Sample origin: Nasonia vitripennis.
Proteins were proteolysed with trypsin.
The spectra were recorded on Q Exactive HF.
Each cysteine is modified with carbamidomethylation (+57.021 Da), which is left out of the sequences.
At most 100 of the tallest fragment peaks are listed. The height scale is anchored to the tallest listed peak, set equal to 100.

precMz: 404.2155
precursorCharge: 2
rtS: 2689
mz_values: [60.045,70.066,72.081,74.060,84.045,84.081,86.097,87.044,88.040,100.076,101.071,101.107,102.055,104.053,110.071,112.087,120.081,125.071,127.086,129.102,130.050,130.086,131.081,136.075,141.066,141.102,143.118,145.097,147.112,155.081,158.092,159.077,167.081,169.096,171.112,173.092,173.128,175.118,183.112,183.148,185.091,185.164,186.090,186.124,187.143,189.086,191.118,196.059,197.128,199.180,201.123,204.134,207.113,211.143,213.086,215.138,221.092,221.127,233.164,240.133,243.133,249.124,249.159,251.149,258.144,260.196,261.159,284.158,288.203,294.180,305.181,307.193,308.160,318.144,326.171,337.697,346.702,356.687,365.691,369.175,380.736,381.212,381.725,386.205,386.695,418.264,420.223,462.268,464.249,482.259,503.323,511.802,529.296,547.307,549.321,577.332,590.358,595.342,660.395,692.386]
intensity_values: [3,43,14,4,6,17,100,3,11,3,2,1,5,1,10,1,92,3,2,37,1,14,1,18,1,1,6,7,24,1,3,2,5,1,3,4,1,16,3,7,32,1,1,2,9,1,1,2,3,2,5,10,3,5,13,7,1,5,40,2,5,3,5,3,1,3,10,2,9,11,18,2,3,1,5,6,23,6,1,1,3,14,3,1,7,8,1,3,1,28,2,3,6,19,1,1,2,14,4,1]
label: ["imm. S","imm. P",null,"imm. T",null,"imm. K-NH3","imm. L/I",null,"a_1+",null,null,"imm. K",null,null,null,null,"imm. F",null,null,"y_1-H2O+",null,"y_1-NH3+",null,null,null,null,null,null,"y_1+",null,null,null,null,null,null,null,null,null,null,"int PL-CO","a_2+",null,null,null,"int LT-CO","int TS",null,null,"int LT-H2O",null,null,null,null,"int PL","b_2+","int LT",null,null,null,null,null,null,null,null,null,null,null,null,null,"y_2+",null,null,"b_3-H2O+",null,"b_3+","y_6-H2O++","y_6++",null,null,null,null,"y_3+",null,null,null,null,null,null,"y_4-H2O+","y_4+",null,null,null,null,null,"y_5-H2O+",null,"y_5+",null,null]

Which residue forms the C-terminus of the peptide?
It is lysine (K).

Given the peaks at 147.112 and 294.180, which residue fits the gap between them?
Gap 147.068: phenylalanine (F), residue mass 147.068.

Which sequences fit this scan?
DPLTSFK 0.99

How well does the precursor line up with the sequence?
By calculation the m/z is 404.2160, which means an error of -1.2 ppm.

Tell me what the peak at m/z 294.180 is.
m/z 294.180 corresponds to y_2+, i.e. the last 2 residues (FK), charge 1+.

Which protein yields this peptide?
Pyruvate dehydrogenase E1 component subunit alpha (A0A7M7TEJ1), residues 380 to 386 (other genes whose proteins hold it: 2).